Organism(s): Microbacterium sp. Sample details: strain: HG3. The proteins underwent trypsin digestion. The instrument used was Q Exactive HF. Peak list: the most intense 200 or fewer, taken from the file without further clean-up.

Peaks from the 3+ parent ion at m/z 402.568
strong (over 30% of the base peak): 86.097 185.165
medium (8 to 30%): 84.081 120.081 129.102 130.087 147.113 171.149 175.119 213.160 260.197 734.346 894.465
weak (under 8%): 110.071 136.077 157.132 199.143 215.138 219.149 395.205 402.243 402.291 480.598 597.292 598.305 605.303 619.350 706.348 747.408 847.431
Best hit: LVVFSRDELK
Estimated probability: 99%
Modified residues: none; Chemical formula: C55H92N14O16; Matched intensity: 79%; Cleavages seen: 5 of 9; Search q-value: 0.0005; Stretches of unproven order: L1-V2, S5-E8
Assigned peaks: {"84.08": "imm. K-NH3", "86.10": "imm. L/I", "120.08": "imm. F", "129.10": "y_1-H2O", "130.09": "y_1-NH3", "147.11": "y_1", "171.15": "internal VV-CO", "185.17": "a_2", "199.14": "internal VV", "213.16": "b_2", "260.20": "y_2", "747.41": "y_6", "894.47": "y_7"}